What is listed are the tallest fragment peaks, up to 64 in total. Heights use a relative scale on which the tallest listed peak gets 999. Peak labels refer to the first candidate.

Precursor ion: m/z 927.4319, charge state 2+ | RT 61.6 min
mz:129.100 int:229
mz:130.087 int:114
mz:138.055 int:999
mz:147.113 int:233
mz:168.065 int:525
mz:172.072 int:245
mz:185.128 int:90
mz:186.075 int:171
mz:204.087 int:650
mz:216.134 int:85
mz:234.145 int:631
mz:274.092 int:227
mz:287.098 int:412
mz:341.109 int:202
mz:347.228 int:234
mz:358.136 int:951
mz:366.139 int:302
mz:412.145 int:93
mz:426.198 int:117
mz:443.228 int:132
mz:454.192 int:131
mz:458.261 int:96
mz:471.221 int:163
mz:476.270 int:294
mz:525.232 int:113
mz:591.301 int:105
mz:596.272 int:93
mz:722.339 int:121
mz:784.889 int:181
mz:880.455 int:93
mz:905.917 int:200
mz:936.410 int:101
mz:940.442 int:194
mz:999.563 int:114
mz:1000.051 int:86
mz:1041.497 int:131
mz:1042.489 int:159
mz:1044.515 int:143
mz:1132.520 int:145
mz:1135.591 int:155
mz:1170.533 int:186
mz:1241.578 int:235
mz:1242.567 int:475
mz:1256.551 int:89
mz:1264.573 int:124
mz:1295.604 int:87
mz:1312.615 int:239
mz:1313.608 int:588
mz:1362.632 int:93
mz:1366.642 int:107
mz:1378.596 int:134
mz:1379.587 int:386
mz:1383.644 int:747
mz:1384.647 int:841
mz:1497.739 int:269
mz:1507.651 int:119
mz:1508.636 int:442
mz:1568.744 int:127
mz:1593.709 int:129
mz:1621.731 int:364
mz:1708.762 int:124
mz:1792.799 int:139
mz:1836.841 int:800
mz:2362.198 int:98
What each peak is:
130.087 → y_1-NH3+
147.113 → y_1+
172.072 → b_2+
216.134 → y_2-H2O+
234.145 → y_2+
287.098 → b_3+
341.109 → b_4-NH3+
347.228 → y_3+
358.136 → b_4+
443.228 → a_5+
454.192 → b_5-NH3+
458.261 → y_4-H2O+
471.221 → b_5+
476.270 → y_4+
525.232 → b_6-NH3+
591.301 → y_5+
596.272 → b_7-NH3+
722.339 → y_6+
936.410 → b_10+
1132.520 → b_12+
1170.533 → y_10+
1241.578 → y_11+
1312.615 → y_12+
1378.596 → b_14+
1383.644 → y_13+
1384.647 → y_13+ isotope
1507.651 → b_15+
Top candidate: NGDAIAAAETPVMDELSK and a sodium ion in place of a proton (+21.982 Da), position not fixed by the fragments
How sure: 90%
Precursor neutral mass: 1852.849 Da

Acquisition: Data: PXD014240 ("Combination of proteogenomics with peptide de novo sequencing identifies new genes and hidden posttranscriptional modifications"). Sample from Sordaria macrospora. Conditions of this sample: strain: R19027 (wild type); genotype: wild type; genome: PRJNA391581; material: mycelium; time: 7 days; medium: BMM liquid medium; method: trypsin digestion, pH 8. Enzyme used for proteolysis: trypsin.